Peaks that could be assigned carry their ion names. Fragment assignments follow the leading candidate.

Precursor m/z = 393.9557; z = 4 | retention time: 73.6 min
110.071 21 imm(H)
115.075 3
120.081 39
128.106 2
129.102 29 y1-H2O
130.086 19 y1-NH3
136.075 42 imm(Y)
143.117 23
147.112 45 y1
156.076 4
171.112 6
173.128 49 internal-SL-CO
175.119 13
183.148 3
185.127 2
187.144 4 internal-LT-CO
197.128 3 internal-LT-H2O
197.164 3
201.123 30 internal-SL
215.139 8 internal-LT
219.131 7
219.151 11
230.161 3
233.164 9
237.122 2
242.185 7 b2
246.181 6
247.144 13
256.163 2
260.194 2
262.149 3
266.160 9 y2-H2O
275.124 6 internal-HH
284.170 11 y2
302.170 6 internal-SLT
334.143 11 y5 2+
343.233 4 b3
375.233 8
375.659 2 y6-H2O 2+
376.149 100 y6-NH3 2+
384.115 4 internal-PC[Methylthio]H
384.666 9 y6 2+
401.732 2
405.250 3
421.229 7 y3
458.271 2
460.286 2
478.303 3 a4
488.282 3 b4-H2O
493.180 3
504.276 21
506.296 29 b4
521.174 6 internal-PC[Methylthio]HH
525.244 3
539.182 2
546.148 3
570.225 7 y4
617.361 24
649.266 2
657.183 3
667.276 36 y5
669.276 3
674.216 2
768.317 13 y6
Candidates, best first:
1. KLTYVSLTPC[Methylthio]HHK 0.99
PTMs: methylthio (MMTS) blocking on C10
Molecular formula: C70H113N19O18S2
Bond coverage: 9 of 12
Protein's organism: Saccharomyces cerevisiae
Residues the ladder does not order: K1-L2, V5-L7

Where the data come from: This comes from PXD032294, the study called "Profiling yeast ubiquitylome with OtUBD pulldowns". Sample origin: Saccharomyces cerevisiae. Experimental condition: material: whole cell lysate, affinity pulldown eluate; medium: YPD; time: mid-exponential phase. The protease here was trypsin. The mass spectrometer used for acquisition was Q Exactive.